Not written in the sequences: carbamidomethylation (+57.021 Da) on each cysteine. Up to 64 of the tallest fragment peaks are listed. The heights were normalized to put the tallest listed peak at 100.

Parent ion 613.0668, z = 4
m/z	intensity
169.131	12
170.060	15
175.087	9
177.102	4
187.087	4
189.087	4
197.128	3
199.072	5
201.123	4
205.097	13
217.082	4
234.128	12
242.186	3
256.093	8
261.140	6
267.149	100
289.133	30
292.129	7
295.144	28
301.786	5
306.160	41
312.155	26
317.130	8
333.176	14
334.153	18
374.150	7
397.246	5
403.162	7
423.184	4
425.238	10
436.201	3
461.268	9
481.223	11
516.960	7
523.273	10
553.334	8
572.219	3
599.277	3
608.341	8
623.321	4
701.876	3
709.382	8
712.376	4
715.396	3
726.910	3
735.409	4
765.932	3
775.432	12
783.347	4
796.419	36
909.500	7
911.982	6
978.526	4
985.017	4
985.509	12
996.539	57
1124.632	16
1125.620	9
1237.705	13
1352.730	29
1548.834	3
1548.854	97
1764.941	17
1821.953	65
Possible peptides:
1. FFWFGSEPVDLKSISTFKADK (99%)
Modifications: none | Elemental formula: C118H169N25O32 | Matched intensity: 77% | Bonds covered: 15 of 20 | Source protein: PH domain-containing protein (SMACR_00211, A0A8S9A1B3) | Location: 103-123 | Species: Sordaria macrospora | Observed mass: 2448.238 Da
Peak labels:
169.131	int. PV-CO
177.102	int. FG-CO
189.087	int. ST
197.128	int. PV
199.072	int. SE-H2O
201.123	int. SI
205.097	int. FG
217.082	int. SE
242.186	int. LK
267.149	a2+
292.129	int. FGS
295.144	b2+
306.160	int. FW-CO
312.155	int. PVD
333.176	y3+
334.153	int. FW
425.238	int. PVDL
461.268	y4+
481.223	b3+
516.960	y14+++
553.334	int. PVDLK
608.341	y5+
709.382	y6+
765.932	y14-H2O++
796.419	y7+
909.500	y8+
978.526	y9-H2O+
985.017	y18++
996.539	y9+
1124.632	y10+
1237.705	y11+
1352.730	y12+
1548.854	y14+
1764.941	y16+
1821.953	y17+

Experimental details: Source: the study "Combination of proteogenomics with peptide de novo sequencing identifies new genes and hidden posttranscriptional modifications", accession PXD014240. Sample source (organism): Sordaria macrospora. Sample conditions: strain: R19027 (wild type); genotype: wild type; genome: PRJNA391581; material: mycelium; time: 7 days; medium: BMM liquid medium; method: trypsin digestion, pH 8. Digestion of the proteins employed trypsin.